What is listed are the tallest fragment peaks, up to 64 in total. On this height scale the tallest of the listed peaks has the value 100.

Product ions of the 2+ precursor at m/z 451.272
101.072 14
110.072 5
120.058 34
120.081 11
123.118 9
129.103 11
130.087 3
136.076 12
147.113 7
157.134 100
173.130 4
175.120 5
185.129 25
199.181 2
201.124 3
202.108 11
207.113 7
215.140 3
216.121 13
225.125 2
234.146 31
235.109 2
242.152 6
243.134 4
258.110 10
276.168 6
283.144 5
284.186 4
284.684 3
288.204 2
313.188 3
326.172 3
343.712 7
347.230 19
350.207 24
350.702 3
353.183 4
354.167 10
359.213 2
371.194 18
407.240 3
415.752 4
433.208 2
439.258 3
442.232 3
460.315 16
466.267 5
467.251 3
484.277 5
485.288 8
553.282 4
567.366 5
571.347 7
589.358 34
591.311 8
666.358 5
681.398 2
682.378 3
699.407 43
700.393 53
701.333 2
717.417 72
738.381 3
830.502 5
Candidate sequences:
1. ALQELLSK - 0.99
Modifications: none; Molecular formula: C40H72N10O13; Monoisotopic mass: 900.5280 Da; Backbone bonds with an ion: 7 of 7; Protein match: Small ribosomal subunit protein eS25 (RPS25, P62851); Position in protein: 87-94; Species: Homo sapiens; Precursor neutral mass: 900.529 Da; Order taken from the database: none
Marked peaks: imm Q at 101.072 | y1-H2O at 129.103 | y1-NH3 at 130.087 | y1 at 147.113 | a2 at 157.134 | int. LS-CO at 173.130 | b2 at 185.129 | int. LS at 201.124 | int. EL-CO at 215.140 | int. EL-H2O at 225.125 | y2 at 234.146 | int. LQ at 242.152 | int. EL at 243.134 | int. QE at 258.110 | b3 at 313.188 | y3 at 347.230 | y6-H2O++ at 350.207 | y6-NH3++ at 350.702 | int. LQE-H2O at 353.183 | y6++ at 359.213 | int. LQE at 371.194 | y7-NH3++ at 407.240 | y7++ at 415.752 | b4 at 442.232 | y4 at 460.315 | int. LQEL at 484.277 | y5-H2O at 571.347 | y5 at 589.358 | y6-H2O at 699.407 | y6-NH3 at 700.393 | y6 at 717.417 | y7 at 830.502

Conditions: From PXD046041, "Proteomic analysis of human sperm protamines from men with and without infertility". The sample was sourced from Homo sapiens. Conditions of this sample: material: sperm; extract: acid-extracted protamines, gel bands of protamine 1 and 2. The peptides come from proteins digested with trypsin. Spectra from Orbitrap Fusion Lumos.